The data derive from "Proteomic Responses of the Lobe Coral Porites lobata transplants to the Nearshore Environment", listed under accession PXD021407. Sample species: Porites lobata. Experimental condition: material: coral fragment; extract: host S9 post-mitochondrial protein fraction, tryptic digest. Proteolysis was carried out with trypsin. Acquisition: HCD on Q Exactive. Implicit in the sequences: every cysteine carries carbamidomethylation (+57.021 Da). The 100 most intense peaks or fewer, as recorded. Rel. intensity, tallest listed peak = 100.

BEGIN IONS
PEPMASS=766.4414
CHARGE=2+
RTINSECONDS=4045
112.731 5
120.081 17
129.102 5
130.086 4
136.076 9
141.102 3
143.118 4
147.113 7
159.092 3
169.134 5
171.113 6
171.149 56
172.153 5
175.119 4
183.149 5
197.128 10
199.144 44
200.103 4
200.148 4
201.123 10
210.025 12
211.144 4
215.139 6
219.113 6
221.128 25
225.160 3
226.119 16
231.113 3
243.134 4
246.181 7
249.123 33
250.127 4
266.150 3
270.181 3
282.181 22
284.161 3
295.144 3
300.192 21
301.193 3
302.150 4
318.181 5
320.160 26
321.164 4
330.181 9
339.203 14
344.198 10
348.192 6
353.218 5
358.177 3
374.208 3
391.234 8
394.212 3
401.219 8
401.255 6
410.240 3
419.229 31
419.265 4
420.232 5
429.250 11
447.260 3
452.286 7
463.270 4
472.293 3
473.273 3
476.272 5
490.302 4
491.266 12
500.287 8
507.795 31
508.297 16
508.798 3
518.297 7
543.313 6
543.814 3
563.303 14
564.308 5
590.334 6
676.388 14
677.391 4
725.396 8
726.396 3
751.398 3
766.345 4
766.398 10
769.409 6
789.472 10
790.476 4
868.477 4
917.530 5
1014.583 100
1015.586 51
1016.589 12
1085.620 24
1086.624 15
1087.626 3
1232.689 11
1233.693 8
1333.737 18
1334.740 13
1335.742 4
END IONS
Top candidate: VVTFAPQILSTEVK, probability 99%
PTMs: none
Molecular formula: C71H118N16O21
Theoretical neutral mass: 1530.8657 Da
Precursor mass error: +1.6 ppm
Neutral mass: 1530.868 Da
Residues the ladder does not order: T11-E12
Annotated peaks: [(120.081, "imm(F)"), (129.102, "y1-H2O"), (130.086, "y1-NH3"), (147.113, "y1"), (171.149, "a2"), (172.153, "a2 M+1"), (199.144, "b2"), (200.148, "b2 M+1"), (201.123, "int. VT"), (219.113, "int. FA"), (221.128, "int. TF-CO"), (226.119, "int. PQ"), (231.113, "int. TF-H2O"), (246.181, "y2"), (249.123, "int. TF"), (250.127, "int. TF M+1"), (282.181, "b3-H2O"), (300.192, "b3"), (301.193, "b3 M+1"), (302.150, "int. TFA-H2O"), (320.160, "int. TFA"), (321.164, "int. TFA M+1"), (330.181, "int. VTF-H2O"), (339.203, "int. PQI"), (348.192, "int. VTF"), (410.240, "int. APQI"), (419.229, "int. VTFA"), (419.265, "a4"), (420.232, "int. VTFA M+1"), (429.250, "b4-H2O"), (447.260, "b4"), (452.286, "int. PQIL"), (476.272, "y4"), (490.302, "a5"), (500.287, "b5-H2O"), (507.795, "y9^2+"), (508.297, "y9^2+ M+1"), (508.798, "y9^2+ M+2"), (518.297, "b5"), (543.313, "y10^2+"), (543.814, "y10^2+ M+1"), (563.303, "y5"), (564.308, "y5 M+1"), (676.388, "y6"), (677.391, "y6 M+1"), (725.396, "b7-H2O"), (726.396, "b7-H2O M+1"), (789.472, "y7"), (790.476, "y7 M+1"), (917.530, "y8"), (1014.583, "y9"), (1015.586, "y9 M+1"), (1016.589, "y9 M+2"), (1085.620, "y10"), (1086.624, "y10 M+1"), (1087.626, "y10 M+2"), (1232.689, "y11"), (1233.693, "y11 M+1"), (1333.737, "y12"), (1334.740, "y12 M+1"), (1335.742, "y12 M+2")]